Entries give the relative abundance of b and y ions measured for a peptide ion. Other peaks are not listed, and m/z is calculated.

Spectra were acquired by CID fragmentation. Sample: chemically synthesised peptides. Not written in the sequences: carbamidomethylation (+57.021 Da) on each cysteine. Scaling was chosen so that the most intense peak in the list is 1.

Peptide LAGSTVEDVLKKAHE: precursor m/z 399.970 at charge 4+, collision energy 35
185.128|0.03 b2
242.150|0.02 b3
313.847|0.01 y8+++
356.861|0.04 y9+++
389.884|0.04 y10+++
412.753|0.10 y7++
423.566|0.02 y11+++
430.230|0.07 b5
452.577|0.02 y12+++
470.267|0.10 y8++
471.584|0.21 y13+++
484.251|0.02 y4
495.263|0.16 y14+++
534.788|1.00 y9++
584.322|0.05 y10++
634.846|0.02 y11++
678.362|0.01 y12++

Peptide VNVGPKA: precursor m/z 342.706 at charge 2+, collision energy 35
214.119|0.83 b2
218.150|0.01 y2
236.150|0.01 y5++
298.182|0.07 b6++
313.187|0.44 b3
315.203|0.15 y3
370.208|0.04 b4
372.224|0.84 y4
471.293|1.00 y5
585.336|0.20 y6
595.356|0.06 b6

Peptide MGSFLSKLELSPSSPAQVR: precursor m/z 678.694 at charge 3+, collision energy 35
201.627|0.03 y3++
237.145|0.01 y4++
274.187|0.02 y2
276.101|0.03 b3
285.672|0.05 y5++
329.188|0.05 y6++
372.704|0.02 y7++
376.194|0.03 b7++
402.246|0.05 y3
421.230|0.97 y8++
423.170|0.04 b4
464.746|0.21 y9++
473.283|0.03 y4
497.257|0.14 b9++
521.288|0.13 y10++
536.254|0.08 b5
553.799|0.19 b10++
570.336|0.45 y5
585.809|0.09 y11++
597.315|0.58 b11++
623.286|0.21 b6
642.351|0.25 y12++
645.842|0.51 b12++
657.368|0.59 y6
689.358|0.11 b13++
706.399|0.13 y13++
732.874|0.22 b14++
744.400|0.22 y7
749.915|0.20 y14++
751.381|0.10 b7
781.400|0.09 b15++
806.457|0.19 y15++
816.919|0.11 b16++
841.453|1.00 y8
864.465|0.07 b8
879.991|0.16 y16++
880.948|0.11 b17++
923.507|0.11 y17++
928.485|0.18 y9
930.482|0.10 b18++
952.018|0.10 y18++
993.507|0.15 b9
1041.569|0.02 y10
1106.591|0.15 b10
1193.623|0.51 b11

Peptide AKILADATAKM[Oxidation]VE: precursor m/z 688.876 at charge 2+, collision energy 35
200.139|0.02 b2
247.129|0.05 y2
313.223|0.06 b3
342.208|0.01 b7++
383.194|0.07 y7++
394.164|0.07 y3
426.307|0.16 b4
428.250|0.03 b9++
440.708|0.02 y8++
476.226|0.03 y9++
492.298|0.04 b10++
497.345|0.13 b5
522.259|0.13 y4
532.768|0.03 y10++
565.816|0.17 b11++
589.310|0.08 y11++
593.296|0.17 y5
612.372|0.48 b6
615.350|1.00 b12++
653.358|0.24 y12++
694.344|0.02 y6
765.381|0.20 y7
784.456|0.18 b8
855.493|0.11 b9
880.408|0.18 y8
951.445|0.26 y9
983.588|0.18 b10
1064.529|0.17 y10
1130.624|0.06 b11
1177.613|0.09 y11
1229.692|0.01 b12